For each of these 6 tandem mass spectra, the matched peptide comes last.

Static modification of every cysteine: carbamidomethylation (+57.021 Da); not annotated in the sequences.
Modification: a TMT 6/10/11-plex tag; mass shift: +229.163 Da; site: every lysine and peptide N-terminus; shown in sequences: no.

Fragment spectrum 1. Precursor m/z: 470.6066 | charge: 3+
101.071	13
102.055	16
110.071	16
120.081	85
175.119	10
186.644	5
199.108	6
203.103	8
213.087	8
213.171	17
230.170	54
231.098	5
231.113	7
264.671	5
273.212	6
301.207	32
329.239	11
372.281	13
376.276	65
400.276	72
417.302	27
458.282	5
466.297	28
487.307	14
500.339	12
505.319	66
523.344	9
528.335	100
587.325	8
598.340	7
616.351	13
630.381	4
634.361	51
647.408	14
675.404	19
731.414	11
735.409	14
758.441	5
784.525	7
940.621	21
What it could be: {"AVQFTEEK": "very strong"}
Elemental formula: C58[13C]8H106N12[15N]2O19
Fragment annotation: 101.071 [immonium Q], 102.055 [immonium E], 120.081 [immonium F], 203.103 [internal TE-CO], 213.087 [internal TE-H2O], 230.170 [cleaved tag], 231.098 [internal TE], 273.212 [a1], 301.207 [b1], 372.281 [a2], 376.276 [y1], 400.276 [b2], 487.307 [y2-H2O], 500.339 [a3], 505.319 [y2], 528.335 [b3], 616.351 [y3-H2O], 634.361 [y3], 647.408 [a4], 675.404 [b4], 735.409 [y4], 758.441 [b5-H2O]

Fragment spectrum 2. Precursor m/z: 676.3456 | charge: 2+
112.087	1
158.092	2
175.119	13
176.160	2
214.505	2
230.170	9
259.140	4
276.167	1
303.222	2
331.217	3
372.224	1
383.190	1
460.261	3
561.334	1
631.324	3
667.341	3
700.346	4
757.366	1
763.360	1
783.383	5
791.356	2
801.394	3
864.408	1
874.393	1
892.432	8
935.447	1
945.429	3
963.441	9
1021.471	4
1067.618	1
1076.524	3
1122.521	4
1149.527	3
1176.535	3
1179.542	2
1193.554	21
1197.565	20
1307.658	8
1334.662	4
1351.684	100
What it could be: {"TEGNCTALTR": "very strong"}
Elemental formula: C51[13C]4H95N16[15N]O20S
Fragment annotation: 112.087 [immonium R-NH3], 158.092 [y1-NH3], 175.119 [y1], 230.170 [cleaved tag], 259.140 [y2-NH3], 276.167 [y2], 303.222 [a1], 331.217 [b1], 372.224 [y3-NH3], 460.261 [b2], 561.334 [y5], 631.324 [b4], 667.341 [precursor-H2O 2+], 763.360 [a5], 791.356 [b5], 874.393 [b6-H2O], 892.432 [y8], 935.447 [a7], 945.429 [b7-H2O], 963.441 [b7], 1021.471 [y9], 1076.524 [b8], 1351.684 [precursor]

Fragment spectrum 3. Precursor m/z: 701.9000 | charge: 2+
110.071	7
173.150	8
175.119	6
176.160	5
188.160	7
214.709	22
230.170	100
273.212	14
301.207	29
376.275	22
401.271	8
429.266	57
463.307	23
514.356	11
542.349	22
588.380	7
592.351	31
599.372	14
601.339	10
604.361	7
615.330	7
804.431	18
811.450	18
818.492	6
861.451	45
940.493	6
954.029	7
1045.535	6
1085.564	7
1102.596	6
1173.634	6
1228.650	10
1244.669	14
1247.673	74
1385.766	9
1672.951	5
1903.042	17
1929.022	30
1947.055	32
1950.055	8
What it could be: {"AQLGPDESK": "very strong"}
Elemental formula: C55[13C]8H105N13[15N]2O20
Fragment annotation: 230.170 [cleaved tag], 273.212 [a1], 301.207 [b1], 376.275 [y1], 401.271 [a2], 429.266 [b2], 463.307 [y2], 514.356 [a3], 542.349 [b3], 592.351 [y3], 599.372 [b4], 804.431 [y5], 811.450 [b6], 861.451 [y6], 940.493 [b7], 1085.564 [y8-NH3], 1102.596 [y8]

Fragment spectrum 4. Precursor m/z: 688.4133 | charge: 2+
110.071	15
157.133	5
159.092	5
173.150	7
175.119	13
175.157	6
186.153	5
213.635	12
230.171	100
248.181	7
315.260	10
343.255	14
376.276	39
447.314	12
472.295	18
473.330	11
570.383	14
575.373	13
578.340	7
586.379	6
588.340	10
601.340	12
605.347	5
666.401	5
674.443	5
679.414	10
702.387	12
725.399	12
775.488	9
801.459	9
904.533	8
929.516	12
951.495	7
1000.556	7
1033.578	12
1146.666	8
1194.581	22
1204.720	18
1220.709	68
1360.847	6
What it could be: {"LEETVQAK": "very strong"}
Elemental formula: C55[13C]8H108N12[15N]2O19
Fragment annotation: 230.171 [cleaved tag], 315.260 [a1], 343.255 [b1], 376.276 [y1], 447.314 [y2], 472.295 [b2], 575.373 [y3], 601.340 [b3], 674.443 [y4], 679.414 [precursor-H2O 2+], 702.387 [b4], 775.488 [y5], 801.459 [b5], 904.533 [y6], 929.516 [b6], 1000.556 [b7], 1033.578 [y7]

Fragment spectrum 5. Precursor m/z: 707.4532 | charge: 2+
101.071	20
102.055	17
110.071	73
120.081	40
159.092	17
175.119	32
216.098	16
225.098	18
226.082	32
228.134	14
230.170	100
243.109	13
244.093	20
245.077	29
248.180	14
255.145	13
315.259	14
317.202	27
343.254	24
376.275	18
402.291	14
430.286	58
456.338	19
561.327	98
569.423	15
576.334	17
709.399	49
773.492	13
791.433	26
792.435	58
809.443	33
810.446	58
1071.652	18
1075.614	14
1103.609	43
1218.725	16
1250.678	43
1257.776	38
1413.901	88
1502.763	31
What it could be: {"LLLLGSGVGTVR": "strong"}
Elemental formula: C61[13C]4H117N16[15N]O17
Fragment annotation: 175.119 [y1], 230.170 [cleaved tag], 315.259 [a1], 343.254 [b1], 456.338 [b2], 569.423 [b3], 1071.652 [y11], 1413.901 [precursor]

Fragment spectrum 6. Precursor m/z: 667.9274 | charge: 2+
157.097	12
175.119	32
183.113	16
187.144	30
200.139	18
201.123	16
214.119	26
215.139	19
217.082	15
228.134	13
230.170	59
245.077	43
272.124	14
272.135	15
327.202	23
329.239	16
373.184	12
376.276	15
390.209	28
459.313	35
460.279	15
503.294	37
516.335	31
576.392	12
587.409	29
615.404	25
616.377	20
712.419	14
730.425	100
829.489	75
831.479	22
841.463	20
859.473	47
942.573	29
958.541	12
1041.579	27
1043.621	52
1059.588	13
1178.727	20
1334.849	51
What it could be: {"VMVSISLK": "strong"}
Elemental formula: C55[13C]8H113N11[15N]2O15S
Fragment annotation: 230.170 [cleaved tag], 329.239 [b1], 376.276 [y1], 460.279 [b2], 576.392 [y3], 1334.849 [precursor]

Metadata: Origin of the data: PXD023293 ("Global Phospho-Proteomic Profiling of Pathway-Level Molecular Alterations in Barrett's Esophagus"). The sample is from Homo sapiens. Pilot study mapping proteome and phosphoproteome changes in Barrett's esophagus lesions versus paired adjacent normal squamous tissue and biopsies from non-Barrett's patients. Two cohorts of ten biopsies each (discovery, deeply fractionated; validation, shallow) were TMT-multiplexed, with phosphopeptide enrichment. Digestion enzyme: trypsin. The instrument in this experiment was Q Exactive HF-X. Fragments with a clear isotope pattern were recalculated as singly charged ions.